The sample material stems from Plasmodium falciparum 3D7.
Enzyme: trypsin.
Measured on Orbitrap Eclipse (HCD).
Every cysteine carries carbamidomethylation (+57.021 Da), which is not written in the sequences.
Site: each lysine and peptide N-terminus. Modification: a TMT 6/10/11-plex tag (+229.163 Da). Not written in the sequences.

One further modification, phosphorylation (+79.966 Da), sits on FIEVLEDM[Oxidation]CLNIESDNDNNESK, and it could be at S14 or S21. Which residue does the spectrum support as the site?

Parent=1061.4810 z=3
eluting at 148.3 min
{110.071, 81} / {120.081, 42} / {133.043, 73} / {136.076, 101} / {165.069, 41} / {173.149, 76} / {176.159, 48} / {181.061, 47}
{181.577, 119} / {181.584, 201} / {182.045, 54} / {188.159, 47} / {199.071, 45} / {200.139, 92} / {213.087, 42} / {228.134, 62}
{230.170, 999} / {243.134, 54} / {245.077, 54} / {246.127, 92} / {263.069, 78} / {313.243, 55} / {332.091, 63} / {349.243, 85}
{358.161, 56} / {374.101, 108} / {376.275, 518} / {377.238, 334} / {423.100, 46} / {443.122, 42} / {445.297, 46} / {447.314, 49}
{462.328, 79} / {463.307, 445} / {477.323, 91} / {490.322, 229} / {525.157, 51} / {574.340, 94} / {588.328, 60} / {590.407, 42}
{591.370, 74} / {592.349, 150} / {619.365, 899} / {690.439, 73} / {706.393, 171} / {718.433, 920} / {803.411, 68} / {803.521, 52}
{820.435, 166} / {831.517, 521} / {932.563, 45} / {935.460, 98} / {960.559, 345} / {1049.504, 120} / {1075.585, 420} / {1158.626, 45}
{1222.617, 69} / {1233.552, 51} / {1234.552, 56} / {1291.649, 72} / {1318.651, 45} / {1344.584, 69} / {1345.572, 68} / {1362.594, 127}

The modification is on S14: FIEVLEDM[Oxidation]CLNIES[Phospho]DNDNNESK. The observation of y(2) at 463.307, y(4) at 706.393 and y(5) at 820.435 is consistent with S14 and inconsistent with S21.

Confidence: confident
Fragment assignments: 120.081 immonium F, 133.043 immonium C(cam), 200.139 int(LN-CO), 228.134 int(LN), 230.170 tag ion, 243.134 int(IE), 245.077 int(ED), 263.069 int(DM[Oxidation]), 349.243 a(1), 358.161 int(LED), 376.275 y(1), 377.238 b(1), 423.100 int(DM[Oxidation]C), 445.297 y(2)-H2O, 462.328 a(2), 463.307 y(2), 490.322 b(2), 525.157 int(IES[Phospho]D), 574.340 y(3)-H2O, 591.370 a(3), 592.349 y(3), 619.365 b(3), 690.439 a(4), 706.393 y(4), 718.433 b(4), 803.411 y(5)-NH3, 803.521 a(5), 820.435 y(5), 831.517 b(5), 932.563 a(6), 935.460 y(6), 960.559 b(6), 1049.504 y(7), 1075.585 b(7), 1158.626 b(8)-CH4SO, 1222.617 b(8), 1233.552 y(9)-H3PO4, 1234.552 y(9)-H3PO4 iso1, 1318.651 b(9)-CH4SO, 1362.594 y(10)-H3PO4